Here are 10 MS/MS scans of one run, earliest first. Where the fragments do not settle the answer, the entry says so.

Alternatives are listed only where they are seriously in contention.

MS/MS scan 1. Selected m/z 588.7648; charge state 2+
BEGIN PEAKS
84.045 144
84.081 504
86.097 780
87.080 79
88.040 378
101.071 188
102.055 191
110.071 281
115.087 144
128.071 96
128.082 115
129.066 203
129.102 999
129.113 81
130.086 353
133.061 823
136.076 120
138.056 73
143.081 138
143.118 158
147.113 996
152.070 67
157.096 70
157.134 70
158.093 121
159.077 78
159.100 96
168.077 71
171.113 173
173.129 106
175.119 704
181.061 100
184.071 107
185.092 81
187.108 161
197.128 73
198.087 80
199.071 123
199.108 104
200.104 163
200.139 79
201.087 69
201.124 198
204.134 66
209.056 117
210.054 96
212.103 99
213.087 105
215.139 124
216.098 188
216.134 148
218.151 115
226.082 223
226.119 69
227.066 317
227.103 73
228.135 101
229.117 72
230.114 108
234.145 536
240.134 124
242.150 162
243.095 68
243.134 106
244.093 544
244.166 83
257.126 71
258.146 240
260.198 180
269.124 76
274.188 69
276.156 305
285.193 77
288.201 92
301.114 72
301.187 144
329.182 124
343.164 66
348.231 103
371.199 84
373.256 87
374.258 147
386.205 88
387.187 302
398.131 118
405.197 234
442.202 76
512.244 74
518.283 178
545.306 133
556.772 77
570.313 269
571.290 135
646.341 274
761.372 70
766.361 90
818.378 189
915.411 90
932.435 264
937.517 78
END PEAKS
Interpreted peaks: 129.102 (y1-H2O) | 147.113 (y1) | 86.097 (imm(L/I)) | 244.093 (b2) | 84.081 (imm(K-NH3)) | 88.040 (a1) | 130.086 (y1-NH3) | 227.066 (b2-NH3) | 276.156 (y2) | 387.187 (y3-H2O) | 646.341 (y6) | 932.435 (y9) | 258.146 (y2-H2O) | 405.197 (y3) | 226.082 (b2-H2O) | 102.055 (imm(E)) | 216.098 (a2) | 101.071 (imm(Q)) | 518.283 (y4) | 242.150 (int. GAI) | 84.045 (imm(E-H2O)) | 398.131 (b4-NH3) | 915.411 (y9-NH3) | 301.114 (int. GDGA) | 761.372 (y7)
Sequence: DQNGDGAIEEK at M+1 [firm, 99%]
Elemental formula: C46H74N14O22; Monoisotopic mass: 1174.5102 Da; Bond coverage: 7 of 10; Source protein: EF-hand domain-containing protein (calu-2, Q9TYS8); Residues whose order the peaks leave open: D1-Q2, N3-G4, G6-A7

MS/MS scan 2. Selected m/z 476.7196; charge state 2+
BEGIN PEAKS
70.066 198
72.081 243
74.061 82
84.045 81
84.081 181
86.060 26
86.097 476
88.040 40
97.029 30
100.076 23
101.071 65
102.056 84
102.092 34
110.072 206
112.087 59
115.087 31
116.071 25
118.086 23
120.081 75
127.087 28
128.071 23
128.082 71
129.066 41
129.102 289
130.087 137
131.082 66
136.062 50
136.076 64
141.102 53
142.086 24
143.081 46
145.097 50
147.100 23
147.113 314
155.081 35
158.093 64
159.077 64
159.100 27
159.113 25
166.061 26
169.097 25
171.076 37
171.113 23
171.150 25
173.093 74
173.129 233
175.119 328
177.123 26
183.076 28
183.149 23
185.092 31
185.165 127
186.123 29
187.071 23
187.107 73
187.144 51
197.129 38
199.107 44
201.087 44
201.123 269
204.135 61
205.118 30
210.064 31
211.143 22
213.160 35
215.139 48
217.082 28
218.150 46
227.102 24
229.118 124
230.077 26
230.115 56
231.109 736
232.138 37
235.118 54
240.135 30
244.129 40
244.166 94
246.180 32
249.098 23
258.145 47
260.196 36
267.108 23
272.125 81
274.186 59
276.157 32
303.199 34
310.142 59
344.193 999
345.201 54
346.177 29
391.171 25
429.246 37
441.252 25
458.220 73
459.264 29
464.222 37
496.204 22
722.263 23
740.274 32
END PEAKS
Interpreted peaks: 86.097 (imm(L/I)) | 147.113 (y1) | 129.102 (y1-H2O) | 72.081 (imm(V)) | 84.081 (imm(K-NH3)) | 130.087 (y1-NH3) | 185.165 (a2) | 102.056 (imm(E)) | 84.045 (imm(E-H2O)) | 310.142 (y2) | 88.040 (imm(D)) | 213.160 (b2) | 740.274 (y6) | 722.263 (y6-H2O) | 496.204 (y4)
Sequence: VLEDADM(+31.99)K [tentative, 40%] or other [tentative, 60%]

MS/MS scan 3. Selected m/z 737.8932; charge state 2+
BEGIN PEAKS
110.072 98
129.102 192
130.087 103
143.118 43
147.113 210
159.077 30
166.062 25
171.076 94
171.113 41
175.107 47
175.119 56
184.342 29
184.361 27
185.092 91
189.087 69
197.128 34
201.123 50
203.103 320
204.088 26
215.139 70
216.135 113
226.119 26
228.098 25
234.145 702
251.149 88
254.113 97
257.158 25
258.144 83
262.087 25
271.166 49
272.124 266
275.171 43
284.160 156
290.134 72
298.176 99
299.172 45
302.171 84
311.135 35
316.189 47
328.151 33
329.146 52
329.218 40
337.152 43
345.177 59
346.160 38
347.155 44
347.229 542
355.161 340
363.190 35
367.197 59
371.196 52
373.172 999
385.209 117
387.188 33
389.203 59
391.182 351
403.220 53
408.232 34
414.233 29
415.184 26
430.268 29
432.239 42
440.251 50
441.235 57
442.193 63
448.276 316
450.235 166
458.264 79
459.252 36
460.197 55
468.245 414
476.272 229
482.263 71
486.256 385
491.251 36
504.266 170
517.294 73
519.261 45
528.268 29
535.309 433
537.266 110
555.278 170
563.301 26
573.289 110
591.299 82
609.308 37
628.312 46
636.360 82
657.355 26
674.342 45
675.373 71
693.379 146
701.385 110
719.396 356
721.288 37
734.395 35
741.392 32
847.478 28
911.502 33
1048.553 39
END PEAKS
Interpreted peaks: 373.172 (y3-NH3) | 147.113 (y1) | 129.102 (y1-H2O) | 130.087 (y1-NH3) | 110.072 (imm(H)) | 258.144 (y2-NH3) | 371.196 (y6++) | 628.312 (y5) | 299.172 (b3) | 143.118 (a2) | 275.171 (y2) | 171.113 (b2) | 1048.553 (y9) | 491.251 (y4) | 734.395 (b7) | 911.502 (y8) | 741.392 (y6) | 847.478 (b8)
Sequence: GLQQHAVIHTDQK [firm, 98%]
Elemental formula: C63H103N21O20; Monoisotopic mass: 1473.7688 Da; Precursor mass error: +2.0 ppm; Bond coverage: 9 of 12; Source protein: Zinc finger protein lsy-2 (lsy-2, Q9N5S3); Residues whose order the peaks leave open: G1-L2, A6-V7, T10-D11

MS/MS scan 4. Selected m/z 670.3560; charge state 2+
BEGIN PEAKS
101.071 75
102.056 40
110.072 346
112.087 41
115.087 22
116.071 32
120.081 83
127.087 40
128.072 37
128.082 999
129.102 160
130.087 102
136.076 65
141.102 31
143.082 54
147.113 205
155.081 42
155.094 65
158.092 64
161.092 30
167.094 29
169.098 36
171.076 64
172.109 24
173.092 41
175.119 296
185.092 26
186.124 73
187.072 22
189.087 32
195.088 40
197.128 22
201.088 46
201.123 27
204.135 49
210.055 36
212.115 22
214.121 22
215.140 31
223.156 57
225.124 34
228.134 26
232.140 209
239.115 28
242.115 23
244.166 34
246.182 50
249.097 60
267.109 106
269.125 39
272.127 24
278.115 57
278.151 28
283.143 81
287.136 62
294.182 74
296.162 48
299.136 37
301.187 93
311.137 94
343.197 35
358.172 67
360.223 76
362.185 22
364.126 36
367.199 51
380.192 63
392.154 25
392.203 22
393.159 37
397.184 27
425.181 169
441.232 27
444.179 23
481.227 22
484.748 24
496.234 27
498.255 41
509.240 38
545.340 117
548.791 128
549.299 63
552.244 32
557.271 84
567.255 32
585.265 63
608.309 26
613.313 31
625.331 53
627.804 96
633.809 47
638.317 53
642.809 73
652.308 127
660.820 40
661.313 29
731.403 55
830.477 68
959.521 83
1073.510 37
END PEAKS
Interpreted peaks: 110.072 (imm(H)) | 147.113 (y1) | 129.102 (y1-H2O) | 548.791 (y9++) | 545.340 (y4) | 130.087 (y1-NH3) | 959.521 (y8) | 830.477 (y7) | 380.192 (b3) | 731.403 (y6) | 112.087 (imm(R-NH3)) | 102.056 (imm(E)) | 509.240 (b4) | 225.124 (b2-H2O) | 215.140 (a2) | 613.313 (y10++) | 608.309 (b5) | 362.185 (b3-H2O)
Sequence: LEHEVADLREK at M+1 [firm, 99%]
Elemental formula: C57H95N17O20; Monoisotopic mass: 1337.6939 Da; Bond coverage: 7 of 10; Source protein: Spindle apparatus protein lin-5 (lin-5, P45970); Residues whose order the peaks leave open: A6-D7, L8-E10

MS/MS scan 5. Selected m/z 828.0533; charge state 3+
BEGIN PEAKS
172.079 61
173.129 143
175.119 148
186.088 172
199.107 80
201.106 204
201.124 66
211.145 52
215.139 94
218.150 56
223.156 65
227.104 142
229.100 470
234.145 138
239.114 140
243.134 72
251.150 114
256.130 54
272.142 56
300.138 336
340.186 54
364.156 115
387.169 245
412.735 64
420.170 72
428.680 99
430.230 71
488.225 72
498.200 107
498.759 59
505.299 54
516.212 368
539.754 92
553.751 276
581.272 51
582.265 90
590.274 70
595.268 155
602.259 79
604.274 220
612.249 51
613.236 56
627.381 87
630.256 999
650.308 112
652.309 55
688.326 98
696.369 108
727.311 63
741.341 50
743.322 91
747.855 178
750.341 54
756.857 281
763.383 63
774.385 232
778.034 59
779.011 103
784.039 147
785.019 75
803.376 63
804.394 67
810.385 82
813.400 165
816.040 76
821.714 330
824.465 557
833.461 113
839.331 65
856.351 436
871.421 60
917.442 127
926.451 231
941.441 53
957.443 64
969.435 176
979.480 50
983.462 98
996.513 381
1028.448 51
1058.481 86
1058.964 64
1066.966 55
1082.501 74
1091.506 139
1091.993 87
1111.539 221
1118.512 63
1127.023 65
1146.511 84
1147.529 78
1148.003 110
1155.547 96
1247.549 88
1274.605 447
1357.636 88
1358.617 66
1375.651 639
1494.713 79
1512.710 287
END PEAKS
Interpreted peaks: none made
Sequence: no peptide assigned

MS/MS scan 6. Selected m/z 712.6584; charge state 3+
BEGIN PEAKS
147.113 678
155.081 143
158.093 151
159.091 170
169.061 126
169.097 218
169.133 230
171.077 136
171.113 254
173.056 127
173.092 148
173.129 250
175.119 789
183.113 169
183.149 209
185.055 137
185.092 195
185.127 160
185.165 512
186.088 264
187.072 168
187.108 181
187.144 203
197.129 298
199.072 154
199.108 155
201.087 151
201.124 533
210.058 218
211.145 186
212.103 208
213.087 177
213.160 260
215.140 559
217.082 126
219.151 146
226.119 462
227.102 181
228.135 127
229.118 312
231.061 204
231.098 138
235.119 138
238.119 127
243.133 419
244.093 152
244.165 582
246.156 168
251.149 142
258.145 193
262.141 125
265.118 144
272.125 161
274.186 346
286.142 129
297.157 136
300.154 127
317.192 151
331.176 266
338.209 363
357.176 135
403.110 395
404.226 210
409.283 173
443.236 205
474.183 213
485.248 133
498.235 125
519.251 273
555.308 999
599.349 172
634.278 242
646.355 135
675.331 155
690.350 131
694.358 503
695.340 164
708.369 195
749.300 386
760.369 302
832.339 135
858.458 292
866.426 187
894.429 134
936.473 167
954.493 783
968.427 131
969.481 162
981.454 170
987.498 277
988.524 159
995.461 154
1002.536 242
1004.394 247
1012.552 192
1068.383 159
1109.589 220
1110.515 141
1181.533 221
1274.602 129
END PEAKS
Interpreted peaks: 175.119 (y1) | 954.493 (b8) | 749.300 (y7) | 519.251 (y5) | 1004.394 (y10-CH4SO) | 634.278 (y6) | 404.226 (y4) | 708.369 (b6-H2O) | 246.156 (y2) | 936.473 (b8-H2O) | 1068.383 (y10) | 317.192 (y3) | 158.093 (y1-NH3) | 231.098 (a2) | 832.339 (y8-CH4SO) | 498.235 (b4-H2O)
Sequence: EETRPLIDIGDM(+15.99)DDDSAAR at M+1 [firm, 99%]
Elemental formula: C85H139N25O37S; Monoisotopic mass: 2133.9484 Da; Bond coverage: 9 of 18; Source protein: V-type proton ATPase 116 kDa subunit a 1 (unc-32, P30628); Residues whose order the peaks leave open: E1-D8, G10-M12

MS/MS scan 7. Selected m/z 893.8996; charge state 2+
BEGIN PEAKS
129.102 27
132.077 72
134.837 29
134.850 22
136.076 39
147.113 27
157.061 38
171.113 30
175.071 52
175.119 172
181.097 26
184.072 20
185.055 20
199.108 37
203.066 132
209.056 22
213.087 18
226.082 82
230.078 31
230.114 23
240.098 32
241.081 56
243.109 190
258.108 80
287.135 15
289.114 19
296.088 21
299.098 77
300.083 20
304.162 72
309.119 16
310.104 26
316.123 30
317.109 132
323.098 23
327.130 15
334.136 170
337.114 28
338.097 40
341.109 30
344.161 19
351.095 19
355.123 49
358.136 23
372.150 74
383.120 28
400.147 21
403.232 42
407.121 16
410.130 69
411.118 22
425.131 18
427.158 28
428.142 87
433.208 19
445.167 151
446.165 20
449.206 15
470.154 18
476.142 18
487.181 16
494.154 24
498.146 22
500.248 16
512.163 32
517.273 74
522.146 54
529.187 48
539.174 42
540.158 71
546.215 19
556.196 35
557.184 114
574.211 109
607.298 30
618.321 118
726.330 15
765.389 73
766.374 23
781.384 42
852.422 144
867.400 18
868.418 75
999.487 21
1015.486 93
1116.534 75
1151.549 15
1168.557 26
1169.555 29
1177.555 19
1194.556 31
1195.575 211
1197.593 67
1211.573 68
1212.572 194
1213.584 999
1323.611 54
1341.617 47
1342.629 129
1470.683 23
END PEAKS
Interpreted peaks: none made
Sequence: none found

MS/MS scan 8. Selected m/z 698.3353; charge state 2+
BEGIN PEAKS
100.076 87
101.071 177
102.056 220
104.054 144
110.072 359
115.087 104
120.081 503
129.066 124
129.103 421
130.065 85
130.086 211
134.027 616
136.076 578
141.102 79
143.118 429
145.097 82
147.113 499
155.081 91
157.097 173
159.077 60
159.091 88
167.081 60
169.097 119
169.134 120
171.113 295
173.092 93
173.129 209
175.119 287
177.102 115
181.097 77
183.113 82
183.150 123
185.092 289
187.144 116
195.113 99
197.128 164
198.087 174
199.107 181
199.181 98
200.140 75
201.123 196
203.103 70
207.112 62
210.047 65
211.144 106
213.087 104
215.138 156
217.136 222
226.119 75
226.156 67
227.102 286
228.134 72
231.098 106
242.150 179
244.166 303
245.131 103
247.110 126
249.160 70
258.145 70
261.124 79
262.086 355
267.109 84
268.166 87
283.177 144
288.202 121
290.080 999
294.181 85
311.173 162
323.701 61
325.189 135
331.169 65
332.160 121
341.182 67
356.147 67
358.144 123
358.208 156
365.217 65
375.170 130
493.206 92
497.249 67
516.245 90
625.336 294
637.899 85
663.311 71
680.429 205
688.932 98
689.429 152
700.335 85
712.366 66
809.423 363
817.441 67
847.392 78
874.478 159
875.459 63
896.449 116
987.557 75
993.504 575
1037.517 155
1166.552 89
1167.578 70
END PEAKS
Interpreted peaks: 136.076 (imm(Y)) | 175.119 (y1) | 102.056 (imm(E)) | 874.478 (y8) | 1037.517 (y9) | 104.054 (imm(M)) | 358.144 (b3) | 288.202 (y2) | 1166.552 (y10) | 817.441 (y7)
Sequence: MPEYGASLEELR at M+1 [tentative, 60%] or other [tentative, 40%]

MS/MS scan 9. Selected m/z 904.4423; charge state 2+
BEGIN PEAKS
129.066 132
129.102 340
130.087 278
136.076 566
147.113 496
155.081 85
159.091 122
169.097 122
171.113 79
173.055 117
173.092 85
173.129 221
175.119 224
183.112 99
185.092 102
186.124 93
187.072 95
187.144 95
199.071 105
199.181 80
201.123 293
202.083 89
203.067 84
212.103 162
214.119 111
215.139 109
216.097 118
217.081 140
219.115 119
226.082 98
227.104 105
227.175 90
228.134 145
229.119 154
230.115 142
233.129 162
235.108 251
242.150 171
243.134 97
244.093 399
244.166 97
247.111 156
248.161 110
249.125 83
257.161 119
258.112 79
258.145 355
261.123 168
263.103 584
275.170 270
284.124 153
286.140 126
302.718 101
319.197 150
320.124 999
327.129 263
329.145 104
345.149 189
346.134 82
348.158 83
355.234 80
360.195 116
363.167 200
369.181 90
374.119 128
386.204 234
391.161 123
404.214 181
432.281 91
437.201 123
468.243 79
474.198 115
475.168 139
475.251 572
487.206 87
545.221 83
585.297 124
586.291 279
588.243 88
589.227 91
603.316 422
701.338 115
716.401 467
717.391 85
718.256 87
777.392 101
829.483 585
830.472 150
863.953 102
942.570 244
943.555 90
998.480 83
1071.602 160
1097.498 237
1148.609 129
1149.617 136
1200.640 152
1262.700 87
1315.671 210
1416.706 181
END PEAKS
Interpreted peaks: 320.124 (b3) | 829.483 (y7) | 263.103 (b2) | 475.251 (y4) | 147.113 (y1) | 716.401 (y6) | 603.316 (y5) | 244.093 (int. DGA) | 258.145 (y2-NH3) | 129.102 (y1-H2O) | 130.087 (y1-NH3) | 275.170 (y2) | 235.108 (a2) | 942.570 (y8) | 386.204 (y3-H2O) | 1315.671 (y11) | 363.167 (a4) | 404.214 (y3) | 1416.706 (y12) | 242.150 (int. LQ) | 212.103 (int. GAT-H2O) | 1071.602 (y9) | 1200.640 (y10) | 230.115 (int. GAT) | 217.081 (int. TD) | 475.168 (int. TDEE) | 129.066 (int. GA) | 374.119 (int. DEE) | 585.297 (y5-H2O) | 391.161 (b4) | 257.161 (y2-H2O) | 173.055 (int. DG) | 474.198 (b5-H2O) | 215.139 (int. EI-CO) | 199.071 (int. TD-H2O) | 329.145 (int. QAE) | 243.134 (int. EI) | 589.227 (b6-H2O) | 227.175 (int. IL) | 487.206 (int. DEEI) | 155.081 (int. AT-H2O) | 173.092 (int. AT) | 355.234 (int. LLQ) | 199.181 (int. IL-CO)
Sequence: FDGATDEEILLQAEQK at M+1 [firm, 99%]
Elemental formula: C78H123N19O30; Monoisotopic mass: 1805.8683 Da; Bond coverage: 14 of 15; Source protein: Telomere_reg-2 domain-containing protein (CELE_F55A12.5, O01756); Residues whose order the peaks leave open: F1-D2

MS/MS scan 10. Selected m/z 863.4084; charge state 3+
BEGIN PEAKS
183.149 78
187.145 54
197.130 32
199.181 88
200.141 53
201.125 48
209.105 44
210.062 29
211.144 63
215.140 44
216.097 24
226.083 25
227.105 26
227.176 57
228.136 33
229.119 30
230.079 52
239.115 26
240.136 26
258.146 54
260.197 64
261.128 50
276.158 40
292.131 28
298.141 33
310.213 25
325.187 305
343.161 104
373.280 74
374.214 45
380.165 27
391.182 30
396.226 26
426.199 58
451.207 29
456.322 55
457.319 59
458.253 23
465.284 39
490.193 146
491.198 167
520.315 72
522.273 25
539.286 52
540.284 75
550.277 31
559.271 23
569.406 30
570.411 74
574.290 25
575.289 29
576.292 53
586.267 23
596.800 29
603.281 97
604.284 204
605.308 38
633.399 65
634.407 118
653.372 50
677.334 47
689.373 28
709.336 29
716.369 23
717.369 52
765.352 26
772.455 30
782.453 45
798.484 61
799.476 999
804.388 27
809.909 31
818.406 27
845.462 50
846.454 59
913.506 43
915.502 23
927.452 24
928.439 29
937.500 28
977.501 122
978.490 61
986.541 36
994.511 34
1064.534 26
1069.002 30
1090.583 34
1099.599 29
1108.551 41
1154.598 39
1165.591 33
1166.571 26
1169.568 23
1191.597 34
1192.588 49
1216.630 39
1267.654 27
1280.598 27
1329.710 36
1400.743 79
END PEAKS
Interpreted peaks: 258.146 (y2-H2O) | 576.292 (b10-H2O++) | 276.158 (y2) | 1165.591 (y10) | 550.277 (b5) | 391.182 (y3) | 709.336 (y12++) | 451.207 (b4) | 804.388 (y7) | 380.165 (b3) | 1280.598 (y11) | 818.406 (b14++) | 765.352 (y13-NH3++) | 1064.534 (y9) | 574.290 (y10-H2O++) | 226.083 (b2-NH3) | 927.452 (b16++) | 1169.568 (b10)
Sequence: NQHAVVDYIEHDTLFANVEDEK at M+2 [good, 90%]
Elemental formula: C113H168N30O40; Monoisotopic mass: 2585.2034 Da; Bond coverage: 12 of 21; Source protein: Transcriptional regulator ATRX homolog (xnp-1, Q9U7E0); Residues whose order the peaks leave open: N1-H3, V6-E10, N17-E19, E21-K22

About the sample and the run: Species listed for the study: Caenorhabditis elegans and Homo sapiens. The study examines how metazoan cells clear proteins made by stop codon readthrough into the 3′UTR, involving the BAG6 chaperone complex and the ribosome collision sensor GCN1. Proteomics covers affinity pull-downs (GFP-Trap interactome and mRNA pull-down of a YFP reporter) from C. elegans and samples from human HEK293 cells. Peptides were produced with trypsin as the protease. These are HCD spectra acquired on Q Exactive HF.